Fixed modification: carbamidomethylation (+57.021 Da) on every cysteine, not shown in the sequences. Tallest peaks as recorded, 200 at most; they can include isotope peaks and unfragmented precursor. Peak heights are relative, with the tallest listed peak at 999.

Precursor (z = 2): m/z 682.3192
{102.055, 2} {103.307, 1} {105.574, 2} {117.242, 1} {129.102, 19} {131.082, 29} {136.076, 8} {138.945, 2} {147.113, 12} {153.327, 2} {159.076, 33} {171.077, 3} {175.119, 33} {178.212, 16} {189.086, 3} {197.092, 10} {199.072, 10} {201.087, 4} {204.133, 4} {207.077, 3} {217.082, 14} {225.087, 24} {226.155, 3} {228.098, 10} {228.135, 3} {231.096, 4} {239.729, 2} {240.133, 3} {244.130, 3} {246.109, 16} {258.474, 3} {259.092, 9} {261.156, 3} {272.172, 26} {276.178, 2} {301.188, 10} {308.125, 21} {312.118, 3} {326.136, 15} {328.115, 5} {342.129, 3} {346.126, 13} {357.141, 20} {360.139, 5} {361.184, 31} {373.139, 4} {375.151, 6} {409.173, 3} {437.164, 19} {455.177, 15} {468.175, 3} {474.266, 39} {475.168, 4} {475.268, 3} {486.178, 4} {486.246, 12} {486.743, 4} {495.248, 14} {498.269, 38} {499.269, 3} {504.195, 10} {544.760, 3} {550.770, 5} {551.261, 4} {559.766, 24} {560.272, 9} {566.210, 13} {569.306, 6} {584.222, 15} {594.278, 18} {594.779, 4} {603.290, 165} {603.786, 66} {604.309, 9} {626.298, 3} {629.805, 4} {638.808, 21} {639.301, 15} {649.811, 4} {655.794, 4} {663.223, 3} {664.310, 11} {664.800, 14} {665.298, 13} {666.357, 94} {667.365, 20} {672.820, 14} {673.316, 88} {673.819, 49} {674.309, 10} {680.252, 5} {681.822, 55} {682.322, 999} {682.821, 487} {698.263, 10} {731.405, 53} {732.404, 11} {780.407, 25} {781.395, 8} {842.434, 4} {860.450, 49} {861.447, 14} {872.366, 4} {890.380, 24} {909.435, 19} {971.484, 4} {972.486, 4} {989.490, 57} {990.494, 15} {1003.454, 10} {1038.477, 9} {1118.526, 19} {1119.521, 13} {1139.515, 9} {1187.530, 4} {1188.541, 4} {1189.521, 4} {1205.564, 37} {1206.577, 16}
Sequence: SASEEEKELGER - 0.99
Formula: C54H90N16O25 | Monoisotopic mass: 1362.6263 Da | Precursor error: -1.8 ppm | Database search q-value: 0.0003 | Neutral mass: 1362.624 Da | Cleavage: one end was not made by the enzyme
Fragment assignments:
* 175.119 = y1
* 361.184 = y3
* 474.266 = y4
* 731.405 = y6
* 860.450 = y7
* 989.490 = y8
* 495.248 = y8^2+
* 1118.526 = y9
* 559.766 = y9^2+
* 1205.564 = y10
* 638.808 = y11^2+
* 159.076 = b2
* 246.109 = b3
* 375.151 = b4
* 504.195 = b5
* 890.380 = b8
* 1003.454 = b9
* 1189.521 = b11
* 842.434 = y7-H2O
* 971.484 = y8-H2O
* 486.246 = y8-H2O^2+
* 550.770 = y9-H2O^2+
* 551.261 = y9-NH3^2+
* 1188.541 = y10-NH3
* 594.278 = y10-H2O^2+
* 629.805 = y11-H2O^2+
* 228.098 = b3-H2O
* 357.141 = b4-H2O
* 486.178 = b5-H2O
* 872.366 = b8-H2O
* 131.082 = a2
* 673.316 = precursor-H2O^2+
* 682.322 = precursor^2+
* 189.086 = internal SE-CO
* 199.072 = internal SE-H2O
* 217.082 = internal SE
* 231.096 = internal EE-CO
* 259.092 = internal EE
* 328.115 = internal SEE-H2O
* 346.126 = internal SEE
* 475.168 = internal SEEE
* 102.055 = immonium E
* 475.268 = y4 isotope
* 486.743 = y8-H2O^2+ isotope
* 560.272 = y9^2+ isotope
* 594.779 = y10-H2O^2+ isotope
* 639.301 = y11^2+ isotope
* 673.819 = precursor-H2O^2+ isotope
* 682.821 = precursor^2+ isotope
* 732.404 = y6 isotope
* 861.447 = y7 isotope
* 972.486 = y8-H2O isotope
* 990.494 = y8 isotope
* 1119.521 = y9 isotope
* 1206.577 = y10 isotope

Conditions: Experimental condition: run type: standard; material: synthetic tryptic peptide pool. The peptide ions were fragmented by HCD; the mass spectrometer was Orbitrap Fusion ETD. Source: synthetic peptides.